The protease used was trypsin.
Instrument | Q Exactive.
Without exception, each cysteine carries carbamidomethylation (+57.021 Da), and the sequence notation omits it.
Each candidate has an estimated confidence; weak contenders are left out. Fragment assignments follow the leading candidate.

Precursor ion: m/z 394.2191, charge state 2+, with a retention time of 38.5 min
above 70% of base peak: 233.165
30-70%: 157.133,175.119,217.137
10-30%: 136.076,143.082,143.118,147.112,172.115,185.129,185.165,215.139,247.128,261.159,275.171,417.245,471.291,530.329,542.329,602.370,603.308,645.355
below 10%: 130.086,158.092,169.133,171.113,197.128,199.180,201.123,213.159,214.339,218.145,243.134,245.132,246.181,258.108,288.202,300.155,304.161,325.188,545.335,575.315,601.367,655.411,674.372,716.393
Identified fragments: 175.119 (y1 +R), 304.161 (y2 +E), 417.245 (y3 +I), 530.329 (y4 +L), 645.355 (y5 +N[Deamidated]), 716.393 (y6 +A), 143.082 (b2 +AA), 258.108 (b3 +N[Deamidated]), 158.092 (y1-NH3), 300.155 (internal-AN[Deamidated]L)
Best hit: AAN[Deamidated]LIER
ID confidence: 60%
Next best: AALDELR 40%
More than one peptide fits the precursor and some of the fragments.
Precursor neutral mass: 786.424 Da